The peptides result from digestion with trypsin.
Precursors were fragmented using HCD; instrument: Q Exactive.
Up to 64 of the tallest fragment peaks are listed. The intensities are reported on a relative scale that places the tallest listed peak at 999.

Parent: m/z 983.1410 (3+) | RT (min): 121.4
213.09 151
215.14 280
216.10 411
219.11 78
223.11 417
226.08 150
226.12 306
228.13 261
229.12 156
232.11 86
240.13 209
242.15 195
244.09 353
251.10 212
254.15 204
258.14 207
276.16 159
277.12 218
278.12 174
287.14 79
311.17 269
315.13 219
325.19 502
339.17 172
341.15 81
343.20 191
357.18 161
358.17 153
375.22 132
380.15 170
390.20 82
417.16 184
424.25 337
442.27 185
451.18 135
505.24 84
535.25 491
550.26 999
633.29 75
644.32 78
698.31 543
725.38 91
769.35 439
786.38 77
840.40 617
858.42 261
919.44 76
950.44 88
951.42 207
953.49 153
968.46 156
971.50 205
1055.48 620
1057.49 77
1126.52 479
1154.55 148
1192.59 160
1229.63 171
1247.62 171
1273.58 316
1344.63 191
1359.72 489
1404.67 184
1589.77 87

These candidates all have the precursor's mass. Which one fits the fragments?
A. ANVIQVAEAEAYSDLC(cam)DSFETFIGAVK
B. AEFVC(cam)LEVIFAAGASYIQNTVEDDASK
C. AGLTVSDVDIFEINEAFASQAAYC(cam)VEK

C; AGLTVSDVDIFEINEAFASQAAYC(cam)VEK.

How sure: secure
What each peak is: 276.16: y2, 375.22: y3, 535.25: y4, 698.31: y5, 769.35: y6, 840.40: y7, 968.46: y8, 1055.48: y9, 1126.52: y10, 1273.58: y11, 1344.63: y12, 242.15: b3, 343.20: b4, 442.27: b5, 644.32: b7, 858.42: b9, 971.50: b10, 1247.62: b12, 258.14: y2-H2O, 341.15: y5-NH3^2+, 950.44: y8-H2O, 951.42: y8-NH3, 325.19: b4-H2O, 424.25: b5-H2O, 725.38: b8-H2O, 953.49: b10-H2O, 215.14: internal LT, 216.10: internal SQ, 219.11: internal AF, 226.08: internal NE-H2O, 228.13: internal IN, 229.12: internal DI, 244.09: internal NE, 277.12: internal FE, 287.14: internal ASQ, 315.13: internal NEA, 339.17: internal EIN-H2O, 357.18: internal EIN, 358.17: internal ASQA, 390.20: internal IFE, 417.16: internal SDVD